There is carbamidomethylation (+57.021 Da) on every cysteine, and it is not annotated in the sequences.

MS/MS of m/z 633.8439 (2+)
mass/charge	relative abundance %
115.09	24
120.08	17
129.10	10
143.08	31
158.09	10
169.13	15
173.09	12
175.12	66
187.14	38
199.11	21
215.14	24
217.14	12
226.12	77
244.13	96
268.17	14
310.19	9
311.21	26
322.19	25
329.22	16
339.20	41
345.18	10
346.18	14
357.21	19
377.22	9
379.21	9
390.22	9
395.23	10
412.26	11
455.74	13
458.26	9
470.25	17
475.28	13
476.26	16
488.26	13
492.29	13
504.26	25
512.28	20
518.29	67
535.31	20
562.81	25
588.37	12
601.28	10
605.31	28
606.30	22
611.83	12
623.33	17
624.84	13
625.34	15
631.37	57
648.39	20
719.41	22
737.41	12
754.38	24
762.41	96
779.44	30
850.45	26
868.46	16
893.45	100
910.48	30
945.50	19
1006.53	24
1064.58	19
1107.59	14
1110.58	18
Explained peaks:
a(2): 115.09
immonium F: 120.08
b(2): 143.08
y(1)-17: 158.09
AT internal: 173.09
y(1): 175.12
TL-28 internal: 187.14
TL internal: 215.14
b(3)-18: 226.12
b(3): 244.13
y(2): 322.19
a(4): 329.22
b(4)-18: 339.20
TLM internal: 346.18
b(4): 357.21
y(6)^2+: 390.22
y(7)^2+: 455.74
MLGR internal: 458.26
b(5)-18: 470.25
b(5): 488.26
y(8)^2+: 512.28
y(4)-17: 518.29
y(4): 535.31
y(9)^2+: 562.81
b(6)-18: 601.28
precursor-18^2+: 624.84
precursor-18^2+ isotope: 625.34
y(5)-17: 631.37
y(5): 648.39
y(6)-17: 762.41
y(6): 779.44
y(7)-17: 893.45
y(7): 910.48
b(9): 945.50
y(8)-17: 1006.53
y(9)-17: 1107.59
Potential peptides:
* AATLMMLGRFR, probability 0.99
Molecular formula: C55H95N17O13S2
Intensity explained: 71%
Bonds covered: 8 of 10
Measured neutral mass: 1265.673 Da
Residues the ladder does not order: G8-R9

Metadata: Sample organism: Homo sapiens. Proteolysis: trypsin. Ion dissociation was performed by HCD.